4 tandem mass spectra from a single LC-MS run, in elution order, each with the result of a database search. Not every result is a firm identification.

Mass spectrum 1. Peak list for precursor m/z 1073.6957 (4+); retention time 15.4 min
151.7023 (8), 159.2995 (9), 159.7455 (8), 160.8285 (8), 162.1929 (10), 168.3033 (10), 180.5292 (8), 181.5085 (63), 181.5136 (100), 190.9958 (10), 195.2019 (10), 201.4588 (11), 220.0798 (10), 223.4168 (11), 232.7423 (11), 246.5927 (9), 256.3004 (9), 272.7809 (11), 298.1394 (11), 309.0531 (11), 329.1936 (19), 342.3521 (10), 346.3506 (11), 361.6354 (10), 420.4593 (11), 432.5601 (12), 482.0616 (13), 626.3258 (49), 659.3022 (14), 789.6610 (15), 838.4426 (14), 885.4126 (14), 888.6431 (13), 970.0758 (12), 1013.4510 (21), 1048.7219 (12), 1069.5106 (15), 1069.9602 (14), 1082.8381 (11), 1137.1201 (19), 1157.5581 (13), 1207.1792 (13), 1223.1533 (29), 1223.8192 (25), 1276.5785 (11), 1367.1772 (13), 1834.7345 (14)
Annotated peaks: 626.3258: y6, 1013.4510: y9, 329.1936: y3, 838.4426: b8
Sequences that fit:
- GKQQPEAVPEEEEEEEEEHEGVEEEDEEEEEPAEGPR (prob. 0.60)
Precursor neutral mass: 4290.754 Da

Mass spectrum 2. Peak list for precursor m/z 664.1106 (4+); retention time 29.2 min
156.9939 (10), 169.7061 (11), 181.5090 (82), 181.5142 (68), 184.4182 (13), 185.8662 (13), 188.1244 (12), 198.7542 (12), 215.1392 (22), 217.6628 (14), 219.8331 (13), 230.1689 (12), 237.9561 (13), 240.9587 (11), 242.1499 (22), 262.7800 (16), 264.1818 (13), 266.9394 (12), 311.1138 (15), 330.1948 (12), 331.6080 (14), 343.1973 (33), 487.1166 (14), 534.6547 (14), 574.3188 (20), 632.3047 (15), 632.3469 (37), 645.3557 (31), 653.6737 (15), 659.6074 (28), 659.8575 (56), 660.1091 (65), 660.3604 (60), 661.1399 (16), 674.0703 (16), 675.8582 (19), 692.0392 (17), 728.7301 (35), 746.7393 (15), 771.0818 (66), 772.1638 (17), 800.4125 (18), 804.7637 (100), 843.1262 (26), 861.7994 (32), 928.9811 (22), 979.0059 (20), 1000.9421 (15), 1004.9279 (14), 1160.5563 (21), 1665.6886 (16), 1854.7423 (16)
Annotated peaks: 804.7637: y23 3+, 771.0818: y22 3+, 660.1091: p-NH3 4+ iso1, 660.3604: p-NH3 4+ iso2, 659.8575: p-NH3 4+, 343.1973: b4, 645.3557: y7, 659.6074: p-H2O 4+, 242.1499: b3, 1160.5563: y11, 574.3188: y6, 979.0059: y18 2+
Sequences that fit:
- AGLTGAILTEKPNVKWDDVAGLEGAK (prob. 0.60)
Precursor neutral mass: 2652.413 Da

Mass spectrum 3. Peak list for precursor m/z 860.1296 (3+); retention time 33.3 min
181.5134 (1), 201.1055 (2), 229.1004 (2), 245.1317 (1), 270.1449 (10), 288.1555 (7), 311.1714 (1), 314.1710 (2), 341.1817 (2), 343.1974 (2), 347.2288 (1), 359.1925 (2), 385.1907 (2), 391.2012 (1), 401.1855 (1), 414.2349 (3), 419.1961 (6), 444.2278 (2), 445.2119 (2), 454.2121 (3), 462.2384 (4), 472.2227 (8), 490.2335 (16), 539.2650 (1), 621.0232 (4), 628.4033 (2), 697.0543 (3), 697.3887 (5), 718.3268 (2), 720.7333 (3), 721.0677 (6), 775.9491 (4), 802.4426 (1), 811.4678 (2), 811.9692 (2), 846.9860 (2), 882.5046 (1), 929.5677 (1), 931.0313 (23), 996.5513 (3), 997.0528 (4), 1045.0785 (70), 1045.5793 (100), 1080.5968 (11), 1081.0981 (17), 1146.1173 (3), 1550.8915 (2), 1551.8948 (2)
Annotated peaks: 1045.5793: y21 2+ iso1, 1045.0785: y21 2+, 931.0313: y19 2+, 1081.0981: y22 2+ iso1, 490.2335: b5, 1080.5968: y22 2+, 270.1449: b3-H2O, 472.2227: b5-H2O, 288.1555: b3, 419.1961: b4, 775.9491: y15 2+, 462.2384: a5, 997.0528: y20 2+ iso1, 1146.1173: y23 2+, 996.5513: y20 2+, 811.9692: y16 2+ iso1, 718.3268: b7, 201.1055: int(PM-CO), 846.9860: y17 2+, 811.4678: y16 2+, 628.4033: y6, 229.1004: int(PM), 1551.8948: y15 iso1, 1550.8915: y15, 539.2650: int(PMPAAA), 391.2012: a4, 311.1714: int(PAAA), 401.1855: b4-H2O, 929.5677: y9, 347.2288: y3, 245.1317: int(LM), 882.5046: y18 2+
Sequences that fit:
- SSLMAPMPAAAPGVRPDVTTPIASLK (prob. 0.90)
Cleavages seen: 12 of 25 | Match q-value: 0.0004 | Protein's organism: Chlamydomonas reinhardtii | Precursor neutral mass: 2577.367 Da

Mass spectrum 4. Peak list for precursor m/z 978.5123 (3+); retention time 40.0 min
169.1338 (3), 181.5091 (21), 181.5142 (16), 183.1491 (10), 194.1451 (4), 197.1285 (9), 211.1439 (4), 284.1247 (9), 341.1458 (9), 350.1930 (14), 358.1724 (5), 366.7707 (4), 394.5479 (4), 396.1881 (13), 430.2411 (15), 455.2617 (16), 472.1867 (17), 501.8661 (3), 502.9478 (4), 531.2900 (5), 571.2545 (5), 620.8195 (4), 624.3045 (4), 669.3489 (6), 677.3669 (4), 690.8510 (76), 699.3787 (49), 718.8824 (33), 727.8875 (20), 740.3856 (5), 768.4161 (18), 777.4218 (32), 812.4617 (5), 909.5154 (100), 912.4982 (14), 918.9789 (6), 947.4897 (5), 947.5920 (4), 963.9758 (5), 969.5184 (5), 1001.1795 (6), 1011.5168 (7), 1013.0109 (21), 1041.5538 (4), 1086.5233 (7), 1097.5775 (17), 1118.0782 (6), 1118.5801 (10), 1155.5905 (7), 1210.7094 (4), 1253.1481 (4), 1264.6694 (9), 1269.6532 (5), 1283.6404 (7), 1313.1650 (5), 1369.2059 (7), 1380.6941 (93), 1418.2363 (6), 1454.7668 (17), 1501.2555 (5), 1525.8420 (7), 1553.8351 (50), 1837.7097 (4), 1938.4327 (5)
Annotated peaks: 909.5154: y9, 1380.6941: y14, 690.8510: y14 2+, 1553.8351: b15, 699.3787: y7, 718.8824: b14-H2O 2+, 777.4218: b15 2+, 1013.0109: b20 2+, 727.8875: b14 2+, 768.4161: b15-H2O 2+, 1097.5775: y11, 1454.7668: b14, 472.1867: int(PGEGM), 455.2617: y9 2+, 430.2411: y4, 350.1930: y7 2+, 912.4982: b8, 183.1491: int(PI-CO), 1118.5801: b22 2+ iso1, 284.1247: int(PGE), 197.1285: b2, 341.1458: int(PGEG), 1283.6404: y13, 1369.2059: y27 2+, 1525.8420: a15, 1011.5168: y21 2+, 1118.0782: b22 2+, 918.9789: b18 2+, 531.2900: y5, 812.4617: y8, 740.3856: y15 2+, 947.4897: b19 2+, 677.3669: b13 2+, 620.8195: b12 2+, 211.1439: int(PI), 169.1338: a2
Sequences that fit:
- VPISDIMRPGSSLTVPGEGMPLPATPSAR (prob. 0.99)
Cleavages seen: 14 of 28 | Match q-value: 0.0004 | Precursor neutral mass: 2932.515 Da

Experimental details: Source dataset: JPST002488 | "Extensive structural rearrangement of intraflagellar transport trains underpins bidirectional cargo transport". Species sampled: Chlamydomonas reinhardtii. The study determines the structure of retrograde intraflagellar transport trains in Chlamydomonas cilia using cryo-electron tomography and in situ cross-linking mass spectrometry. Cilia from a temperature-sensitive dynein-2 mutant, shifted to the restrictive temperature to enrich retrograde trains, were cross-linked with DSSO during deciliation. Size-exclusion fractions of the digest were analysed by LC-MS in two independent preparations. Peptides were produced with trypsin as the protease. The instrument in this experiment was Orbitrap Eclipse.